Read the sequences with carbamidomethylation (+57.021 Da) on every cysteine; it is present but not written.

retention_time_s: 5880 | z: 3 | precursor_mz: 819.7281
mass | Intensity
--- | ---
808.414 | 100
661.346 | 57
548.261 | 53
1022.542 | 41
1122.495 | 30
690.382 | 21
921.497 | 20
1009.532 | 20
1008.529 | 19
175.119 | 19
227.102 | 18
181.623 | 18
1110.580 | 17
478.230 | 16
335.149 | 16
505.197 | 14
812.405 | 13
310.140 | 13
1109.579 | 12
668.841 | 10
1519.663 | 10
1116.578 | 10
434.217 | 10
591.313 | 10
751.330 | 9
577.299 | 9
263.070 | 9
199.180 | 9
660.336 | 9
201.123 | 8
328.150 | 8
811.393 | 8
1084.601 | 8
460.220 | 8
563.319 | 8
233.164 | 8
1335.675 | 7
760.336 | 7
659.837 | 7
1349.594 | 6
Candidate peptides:
#1 LSGGYLVDDSDPETSLFINVCR	high
PTMs: only the fixed ones
Calculated monoisotopic mass: 2456.1530 Da
Precursor error: +3.9 ppm
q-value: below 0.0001
Order not fixed by the main ion series: L1-S2, G3-Y5, D8-D11, P12-E13
Marked peaks: 175.119 (y1); 201.123 (b2); 227.102 (PE internal); 310.140 (PET-H2O internal); 328.150 (PET internal); 335.149 (y2); 434.217 (y3); 460.220 (b5-H2O); 478.230 (b5); 548.261 (y4); 563.319 (a6); 591.313 (b6); 661.346 (y5); 690.382 (b7); 808.414 (y6); 921.497 (y7); 1008.529 (y8); 1009.532 (y8 iso1); 1109.579 (y9); 1122.495 (b11); 1335.675 (y11)

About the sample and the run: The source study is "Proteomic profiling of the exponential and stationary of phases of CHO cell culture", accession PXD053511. The sample was prepared from Cricetulus griseus. Sample details: strain: CHO-K1GS (non-antibody producing); material: cell pellet; medium: CD FortiCHO with 4 mM L-glutamine; treatment: cycloheximide before harvest; dose: 100 µg/ml for 5 min; time: 96 h (exponential phase). The digestion used trypsin. Fragmentation by HCD; spectra measured on Orbitrap Eclipse.